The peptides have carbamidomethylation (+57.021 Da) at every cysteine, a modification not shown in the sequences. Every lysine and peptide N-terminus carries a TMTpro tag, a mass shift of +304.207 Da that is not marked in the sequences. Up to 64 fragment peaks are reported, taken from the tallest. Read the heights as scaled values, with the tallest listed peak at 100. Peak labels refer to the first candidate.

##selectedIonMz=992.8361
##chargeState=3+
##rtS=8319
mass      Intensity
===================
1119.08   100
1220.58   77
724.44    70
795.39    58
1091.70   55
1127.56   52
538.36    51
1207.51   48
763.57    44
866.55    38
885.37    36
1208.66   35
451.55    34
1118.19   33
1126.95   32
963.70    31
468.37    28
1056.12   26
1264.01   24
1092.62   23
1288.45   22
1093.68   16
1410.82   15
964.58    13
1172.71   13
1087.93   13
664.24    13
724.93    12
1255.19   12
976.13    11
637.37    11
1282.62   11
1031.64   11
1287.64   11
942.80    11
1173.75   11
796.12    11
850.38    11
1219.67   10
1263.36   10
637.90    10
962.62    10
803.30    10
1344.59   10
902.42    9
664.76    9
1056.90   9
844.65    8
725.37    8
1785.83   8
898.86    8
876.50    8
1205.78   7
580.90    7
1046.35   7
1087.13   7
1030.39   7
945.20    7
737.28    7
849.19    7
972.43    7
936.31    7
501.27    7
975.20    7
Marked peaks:
451.55 → y1+ +K
538.36 → y2+ +S
724.44 → y3+ +W
795.39 → y4+ +A
866.55 → y5+ +A
1282.62 → y8+ +DDW
1410.82 → y9+ +Q
885.37 → y12++ +PFD
942.80 → y13++ +D
1255.19 → y19++
468.37 → b1+ +Y
664.24 → b3+ +PV
850.38 → b5+ +VS
963.70 → b6+ +I
1207.51 → b8+ +ED
1056.12 → b15++
1091.70 → b16++ +A
1126.95 → b17++ +A
1264.01 → b19++ +WS
876.50 → y12-H2O++
1118.19 → b17-H2O++
763.57 → y10++ or b4+
964.58 → b6+ isotope
1208.66 → b8+ isotope
Interpretation: YPVVSIEDPFDQDDWAAWSK (0.99)
Modified residues: only the fixed ones
Formula: C126[13C]14H200N26[15N]4O41
Theoretical neutral mass: 2975.4838 Da
Cleavages seen: 13 of 19
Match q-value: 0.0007
Taxon: Mus musculus
Termini: one end was not made by the enzyme

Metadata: organism=Mus musculus. The sample: material: retina; mixed conditions: nine mouse strains at 4, 12 and 18 months, both sexes, plus pooled carrier channel. Proteins were digested with trypsin. The fragmentation method was CID, and the measurements were made on Orbitrap Eclipse. MS2 resolution: low (0.5 m/z tolerance).